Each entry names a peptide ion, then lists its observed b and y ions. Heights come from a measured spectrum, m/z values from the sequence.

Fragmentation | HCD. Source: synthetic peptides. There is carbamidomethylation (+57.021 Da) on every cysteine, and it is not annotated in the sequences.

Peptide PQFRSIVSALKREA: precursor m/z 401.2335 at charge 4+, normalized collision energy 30
226.119	11	b2
252.150	7	y4^2
265.148	2	b4^2
308.692	19	y5^2
344.211	10	y6^2
365.206	19	b6^2
375.199	27	y3
387.727	19	y7^2
414.740	16	b7^2
437.261	14	y8^2
458.256	19	b8^2
459.605	41	y12^3
493.775	4	b9^2
502.291	66	y13^3
503.294	100	y4
537.319	2	y10^2
616.378	47	y5
687.415	24	y6
688.904	4	y12^2
729.404	10	b6
774.447	47	y7
828.473	5	b7
873.515	5	y8
915.505	5	b8
986.542	3	b9

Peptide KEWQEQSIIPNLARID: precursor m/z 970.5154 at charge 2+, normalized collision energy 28
258.145	3	b2
403.230	5	y3
474.267	7	y4
572.283	4	b4
587.351	3	y5
798.447	100	y7
829.384	7	b6
841.947	5	y14^2
847.455	12	b14^2
903.997	18	b15^2
906.468	2	y15^2
911.531	26	y8
916.416	6	b7
1024.615	8	y9
1029.500	13	b8
1111.647	16	y10
1142.584	31	b9
1239.706	9	y11
1368.748	5	y12

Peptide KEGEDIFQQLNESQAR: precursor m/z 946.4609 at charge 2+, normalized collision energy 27
175.119	9	y1
246.156	4	y2
258.145	7	b2
374.215	4	y3
444.209	8	b4
461.247	19	y4
559.236	26	b5
590.289	8	y5
672.320	18	b6
704.332	24	y6
817.416	24	y7
819.388	12	b7
882.413	4	y15^2
945.475	29	y8
947.447	100	b8
1073.533	34	y9
1075.505	8	b9
1188.589	6	b10
1220.602	49	y10
1302.632	3	b11
1333.686	28	y11
1431.675	7	b12
1448.713	12	y12
1577.755	2	y13
1634.777	14	y14
1717.803	3	b15
1763.819	6	y15

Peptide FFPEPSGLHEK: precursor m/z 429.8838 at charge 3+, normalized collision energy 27
147.113	3	y1
207.111	1	y3^2
276.155	3	y2
295.144	13	b2
384.206	39	y7^2
413.214	8	y3
497.254	29	y9^2
570.788	4	y10^2
583.320	6	y5
670.352	9	y6
767.405	100	y7
896.447	5	y8

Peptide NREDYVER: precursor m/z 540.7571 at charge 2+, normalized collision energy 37
175.119	100	y1
271.151	13	b2
304.162	10	y2
400.194	6	b3
403.230	9	y3
483.736	6	y7^2
515.221	59	b4
566.293	54	y4
678.284	41	b5
681.320	22	y5
777.353	29	b6
810.363	34	y6
906.395	40	b7

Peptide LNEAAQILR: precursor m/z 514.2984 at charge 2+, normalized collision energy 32
175.119	64	y1
228.134	38	b2
288.203	14	y2
357.177	10	b3
401.287	8	y3
529.346	33	y4
600.383	95	y5
671.420	82	y6
800.462	100	y7
914.505	47	y8

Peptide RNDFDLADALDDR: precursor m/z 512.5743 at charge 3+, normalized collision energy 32
175.119	13	y1
259.632	1	y4^2
271.151	1	b2
290.146	31	y2
324.640	3	b5^2
381.182	2	b6^2
386.178	12	b3
405.173	22	y3
416.701	2	b7^2
518.257	26	y4
533.247	7	b4
589.294	29	y5
648.274	100	b5
704.321	51	y6
761.358	43	b6
775.358	19	y7
832.395	7	b7
888.442	1	y8
947.422	14	b8
1018.459	4	b9

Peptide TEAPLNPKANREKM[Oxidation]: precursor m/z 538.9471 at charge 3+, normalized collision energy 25
166.053	5	y1
231.098	38	b2
302.135	12	b3
608.827	2	y10^2
657.353	64	y11^2
692.872	100	y12^2
757.393	12	y13^2

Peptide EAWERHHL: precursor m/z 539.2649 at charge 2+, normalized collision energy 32
132.102	2	y1
201.087	7	b2
269.161	60	y2
281.664	3	y4^2
346.185	1	y5^2
387.166	4	b3
405.188	6	b6^2
406.220	9	y3
439.225	33	y6^2
473.718	74	b7^2
474.744	24	y7^2
562.321	19	y4
672.310	38	b5
691.363	31	y5
809.369	100	b6
877.443	40	y6
946.428	7	b7
948.480	6	y7

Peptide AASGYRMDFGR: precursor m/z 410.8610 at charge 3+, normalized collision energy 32
143.081	23	b2
175.119	41	y1
230.114	1	b3
232.140	6	y2
379.209	80	y3
391.192	3	y6^2
472.724	8	y7^2
494.236	7	y4
501.235	23	y8^2
544.751	100	y9^2
580.269	30	y10^2
625.276	15	y5

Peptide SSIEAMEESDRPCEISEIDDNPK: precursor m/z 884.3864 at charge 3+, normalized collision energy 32
147.113	12	y1
175.071	17	b2
244.166	100	y2
288.155	13	b3
358.208	35	y3
417.198	18	b4
473.235	37	y4
488.235	11	b5
588.262	17	y5
619.276	3	b6
701.346	12	y6
708.819	4	y12^2
786.870	25	y13^2
830.389	7	y7
844.383	8	y14^2
887.899	22	y15^2
917.421	21	y8
952.421	33	y16^2
1016.942	48	y17^2
1030.505	7	y9
1082.462	49	y18^2
1117.981	57	y19^2
1159.548	3	y10
1182.502	37	y20^2
1204.497	3	b21^2
1235.521	4	b11
1239.044	4	y21^2
1319.578	3	y11
1416.631	7	y12

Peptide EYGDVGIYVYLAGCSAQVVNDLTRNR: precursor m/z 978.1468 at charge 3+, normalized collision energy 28
175.119	17	y1
289.162	7	y2
293.113	24	b2
350.135	7	b3
465.162	45	b4
494.270	3	y8^2
564.230	24	b5
621.251	21	b6
643.352	3	y11^2
659.395	34	y5
686.868	7	y12^2
734.336	24	b7
766.884	7	y13^2
795.394	41	y14^2
830.913	45	y15^2
887.455	31	y16^2
888.465	66	y7
897.399	7	b8
968.987	76	y17^2
996.467	3	b9
1018.521	52	y18^2
1100.052	100	y19^2
1320.664	7	y24^2
1322.639	38	b24^2

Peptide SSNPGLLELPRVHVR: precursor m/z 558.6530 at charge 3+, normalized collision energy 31
175.071	5	b2
175.119	4	y1
289.114	2	b3
382.238	1	y6^2
438.780	5	y7^2
503.301	8	y8^2
559.843	13	y9^2
616.385	8	y10^2
644.896	21	y11^2
693.422	100	y12^2
750.444	11	y13^2
793.960	1	y14^2

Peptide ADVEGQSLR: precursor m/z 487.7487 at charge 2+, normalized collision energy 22
175.119	6	y1
187.071	20	b2
286.140	34	b3
288.203	5	y2
345.182	3	y6^2
375.235	15	y3
394.717	58	y7^2
415.182	21	b4
452.230	4	y8^2
472.204	3	b5
503.294	11	y4
560.315	100	y5
600.262	3	b6
689.358	83	y6
788.426	22	y7
903.453	3	y8